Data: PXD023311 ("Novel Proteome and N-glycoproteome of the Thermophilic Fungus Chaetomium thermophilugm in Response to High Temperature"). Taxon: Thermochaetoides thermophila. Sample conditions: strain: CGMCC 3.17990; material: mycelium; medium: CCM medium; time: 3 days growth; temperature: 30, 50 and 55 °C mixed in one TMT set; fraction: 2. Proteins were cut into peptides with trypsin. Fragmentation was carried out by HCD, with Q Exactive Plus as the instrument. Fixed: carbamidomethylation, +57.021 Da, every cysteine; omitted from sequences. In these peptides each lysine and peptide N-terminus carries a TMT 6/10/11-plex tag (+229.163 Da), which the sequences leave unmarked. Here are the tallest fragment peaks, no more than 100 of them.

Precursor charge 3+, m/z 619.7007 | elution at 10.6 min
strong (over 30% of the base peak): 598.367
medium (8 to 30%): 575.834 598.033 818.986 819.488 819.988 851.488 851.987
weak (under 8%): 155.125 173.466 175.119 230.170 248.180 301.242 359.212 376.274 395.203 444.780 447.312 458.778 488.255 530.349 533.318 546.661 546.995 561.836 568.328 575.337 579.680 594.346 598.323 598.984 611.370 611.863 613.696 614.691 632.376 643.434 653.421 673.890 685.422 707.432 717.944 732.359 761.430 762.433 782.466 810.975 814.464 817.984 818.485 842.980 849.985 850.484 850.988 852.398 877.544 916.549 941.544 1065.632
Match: EEAKPHIM[+15.9949]AK
Chance of being right: 90%
Molecular formula: C74[13C]12H144N17[15N]3O22S
Backbone bonds with an ion: 7 of 9
Protein: 2-methylcitrate dehydratase-like protein (CTHT_0013170, G0S1D1)
Residues: 509-518
What each peak is:
- 598.367: precursor-64^3
- 575.834: b6^2
- 230.170: cleaved tag
- 530.349: y3-64
- 458.778: b4^2
- 632.376: b7^2
- 877.544: y6-64
- 643.434: y4-64
- 613.696: precursor-18^3
- 916.549: b4
- 447.312: y2
- 941.544: y6
- 594.346: y3
- 376.274: y1
- 707.432: y4
- 488.255: b2
- 653.421: y8-64^2
- 685.422: y8^2
- 359.212: b1